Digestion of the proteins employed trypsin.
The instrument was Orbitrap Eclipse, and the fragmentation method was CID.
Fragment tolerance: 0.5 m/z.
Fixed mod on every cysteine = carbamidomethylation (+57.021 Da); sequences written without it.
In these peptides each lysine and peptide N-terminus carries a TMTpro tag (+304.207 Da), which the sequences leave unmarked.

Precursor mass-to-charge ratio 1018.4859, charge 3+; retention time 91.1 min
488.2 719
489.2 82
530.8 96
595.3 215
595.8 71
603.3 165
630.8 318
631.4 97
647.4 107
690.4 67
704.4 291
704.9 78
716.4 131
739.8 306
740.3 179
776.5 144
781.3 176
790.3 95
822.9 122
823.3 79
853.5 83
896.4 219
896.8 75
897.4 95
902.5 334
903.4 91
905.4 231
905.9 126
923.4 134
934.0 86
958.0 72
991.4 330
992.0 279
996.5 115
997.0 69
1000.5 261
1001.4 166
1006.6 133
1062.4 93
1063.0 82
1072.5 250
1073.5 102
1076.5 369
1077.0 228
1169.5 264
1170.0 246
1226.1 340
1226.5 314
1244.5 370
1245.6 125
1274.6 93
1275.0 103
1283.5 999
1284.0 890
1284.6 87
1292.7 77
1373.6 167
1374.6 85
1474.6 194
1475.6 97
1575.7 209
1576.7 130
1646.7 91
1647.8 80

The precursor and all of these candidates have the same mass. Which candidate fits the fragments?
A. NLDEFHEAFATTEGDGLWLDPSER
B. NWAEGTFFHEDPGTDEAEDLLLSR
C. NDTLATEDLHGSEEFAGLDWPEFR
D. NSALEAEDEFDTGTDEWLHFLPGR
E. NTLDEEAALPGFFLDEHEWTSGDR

Option A. b and y ions matched to peaks: 28 for A, 7 for B, 0 for C, 4 for D and 2 for E.

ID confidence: high
Explained peaks:
y4 488.2
y4 13C 489.2
b6(2+) 530.8
b7(2+) 595.3
y5 603.3
b8(2+) 630.8
b3 647.4
b9(2+) 704.4
y6 716.4
b10(2+) 739.8
b4 776.5
b11(2+) 790.3
b13-18(2+) 896.4
y7 902.5
y7 13C 903.4
b13(2+) or b5-18 905.4
b5 923.4
b14(2+) 934.0
b15(2+) 991.4
y9 1072.5
y9 13C 1073.5
b17(2+) 1076.5
b18(2+) 1170.0
b19(2+) 1226.1
y11 1244.5
y11 13C 1245.6
b20-18(2+) 1274.6
b20(2+) 1283.5
y12 1373.6
y12 13C 1374.6
y13 1474.6
y13 13C 1475.6
y14 1575.7
y14 13C 1576.7
y15 1646.7
y15 13C 1647.8